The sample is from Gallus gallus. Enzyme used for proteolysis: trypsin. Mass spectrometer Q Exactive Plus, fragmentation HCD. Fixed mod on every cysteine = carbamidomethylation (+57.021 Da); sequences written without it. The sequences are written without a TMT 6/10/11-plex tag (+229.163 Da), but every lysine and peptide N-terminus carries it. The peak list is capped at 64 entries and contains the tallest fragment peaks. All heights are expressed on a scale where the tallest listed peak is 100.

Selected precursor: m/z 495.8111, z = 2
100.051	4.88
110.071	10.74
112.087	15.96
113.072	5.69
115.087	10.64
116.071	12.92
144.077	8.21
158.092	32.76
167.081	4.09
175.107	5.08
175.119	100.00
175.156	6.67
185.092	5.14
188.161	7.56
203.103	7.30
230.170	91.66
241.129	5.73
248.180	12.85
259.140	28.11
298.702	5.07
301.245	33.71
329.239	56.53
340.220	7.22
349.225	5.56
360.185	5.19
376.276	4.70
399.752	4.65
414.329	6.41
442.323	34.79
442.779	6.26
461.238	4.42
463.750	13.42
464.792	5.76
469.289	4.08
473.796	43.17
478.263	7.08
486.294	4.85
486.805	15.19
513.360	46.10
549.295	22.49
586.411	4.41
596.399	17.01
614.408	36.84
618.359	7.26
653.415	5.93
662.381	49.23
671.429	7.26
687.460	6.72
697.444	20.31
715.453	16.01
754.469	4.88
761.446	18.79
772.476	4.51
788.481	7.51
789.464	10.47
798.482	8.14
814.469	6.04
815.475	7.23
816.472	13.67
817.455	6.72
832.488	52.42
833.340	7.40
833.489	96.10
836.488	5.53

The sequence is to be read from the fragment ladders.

The precursor is at m/z 495.8111, its charge is 2+, and its neutral mass is 989.608 Da.

y series read C-terminus first; origin at water plus a proton (19.018):
y1 175.119: +156.101 = R
y? 478.263: +303.144 = possibly M(+15.99) + R
y? 549.295: +71.032 = A
y? 662.381: +113.086 = L/I
Last y -> MH+ (whole peptide): 328.23 = V with the terminal +229.16

b ladder, starting at 1.007 for a proton, read from the N-terminus:
b1 329.239: +328.232 = V with the terminal +229.16
b2 442.323: +113.084 = L/I
b3 513.360: +71.037 = A
b4 614.408: +101.048 = T
b5 715.453: +101.045 = T
Subtract the last b ion from the whole peptide (MH+, less water): 257.15 = possibly R + T

Joining the ladders at b 715.453 and y 175.119: 101.05 = T

The peptide in the match is VLATTTR, at 989.607 Da by calculation. The ladders do not distinguish L from I.

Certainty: confident
Marked peaks:
  112.087 imm. R-NH3
  158.092 y1-NH3
  175.107 internal TT-CO
  175.119 y1
  185.092 internal TT-H2O
  203.103 internal TT
  230.170 intact tag
  259.140 y2-NH3
  301.245 a1
  329.239 b1
  360.185 y3-NH3
  414.329 a2
  442.323 b2
  461.238 y4-NH3
  478.263 y4
  486.805 precursor-H2O++
  513.360 b3
  549.295 y5
  586.411 a4
  596.399 b4-H2O
  614.408 b4
  662.381 y6
  687.460 a5
  697.444 b5-H2O
  715.453 b5